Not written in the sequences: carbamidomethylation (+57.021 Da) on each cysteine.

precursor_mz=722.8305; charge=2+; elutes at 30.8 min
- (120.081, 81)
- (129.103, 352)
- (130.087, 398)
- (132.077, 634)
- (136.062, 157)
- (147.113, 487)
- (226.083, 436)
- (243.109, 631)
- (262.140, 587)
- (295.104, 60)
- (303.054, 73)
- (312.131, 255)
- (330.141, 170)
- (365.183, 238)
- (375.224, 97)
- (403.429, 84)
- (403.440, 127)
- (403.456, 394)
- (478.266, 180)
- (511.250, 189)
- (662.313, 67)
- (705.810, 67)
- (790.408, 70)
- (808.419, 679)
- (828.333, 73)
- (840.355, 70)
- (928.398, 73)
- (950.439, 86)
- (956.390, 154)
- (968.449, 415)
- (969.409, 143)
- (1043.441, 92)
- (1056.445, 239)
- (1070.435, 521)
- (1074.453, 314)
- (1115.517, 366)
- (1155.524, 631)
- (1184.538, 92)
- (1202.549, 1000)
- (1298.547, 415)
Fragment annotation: no ion series assigned
Interpretation: unassigned

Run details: Species sampled: Homo sapiens. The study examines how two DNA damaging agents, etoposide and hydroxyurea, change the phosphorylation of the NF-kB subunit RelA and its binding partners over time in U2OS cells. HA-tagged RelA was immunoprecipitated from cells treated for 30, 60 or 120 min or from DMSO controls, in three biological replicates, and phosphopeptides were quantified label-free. Sample details: strain: U2OS expressing HA-RelA; material: HA-RelA immunoprecipitate from cell lysate; genotype: stable HA-RelA expression; extract: TiO2 phosphopeptide enrichment; medium: DMEM with 10% fetal bovine serum. The protease used was trypsin. Fragmentation was carried out by CID, with Q Exactive HF as the instrument.